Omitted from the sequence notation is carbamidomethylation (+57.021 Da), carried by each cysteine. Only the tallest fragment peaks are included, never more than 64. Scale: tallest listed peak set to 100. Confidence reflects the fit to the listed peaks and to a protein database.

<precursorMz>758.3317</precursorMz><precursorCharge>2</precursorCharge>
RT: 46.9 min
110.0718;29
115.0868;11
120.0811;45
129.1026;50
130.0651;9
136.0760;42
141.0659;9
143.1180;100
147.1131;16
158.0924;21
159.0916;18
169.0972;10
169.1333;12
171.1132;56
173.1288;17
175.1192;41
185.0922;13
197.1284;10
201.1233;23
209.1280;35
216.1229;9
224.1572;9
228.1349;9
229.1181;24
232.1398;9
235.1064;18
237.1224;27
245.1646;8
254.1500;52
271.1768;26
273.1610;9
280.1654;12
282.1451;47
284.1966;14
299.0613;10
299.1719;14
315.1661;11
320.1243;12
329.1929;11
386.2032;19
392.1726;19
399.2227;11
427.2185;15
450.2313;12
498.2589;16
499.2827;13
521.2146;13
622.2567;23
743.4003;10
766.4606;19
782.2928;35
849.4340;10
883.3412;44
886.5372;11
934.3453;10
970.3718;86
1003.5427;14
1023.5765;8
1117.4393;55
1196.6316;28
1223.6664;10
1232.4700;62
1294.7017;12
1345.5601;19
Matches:
1) GILDFSTCTECGR - 0.70
2) GLLDFSTCTECGR - 0.30
The I/L forms fit the peaks equally well.
Peak identities, taking the likeliest candidate:
175.1192  y1 +R
232.1398  y2 +G
392.1726  y3 +C
521.2146  y4 +E
622.2567  y5 +T
782.2928  y6 +C
883.3412  y7 +T
970.3718  y8 +S
1117.4393  y9 +F
1232.4700  y10 +D
1345.5601  y11 +L
171.1132  b2 +GI
284.1966  b3 +L
399.2227  b4 +D
158.0924  y1-NH3
143.1180  a2
201.1233  LD-CO internal
229.1181  LD internal
235.1064  FS internal
120.0811  immonium F

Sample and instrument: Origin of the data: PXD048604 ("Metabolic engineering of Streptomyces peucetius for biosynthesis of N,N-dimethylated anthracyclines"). Derived from Streptomyces peucetius subsp. caesius. Peptides were generated by digestion with trypsin. Instrument: Q Exactive HF, HCD.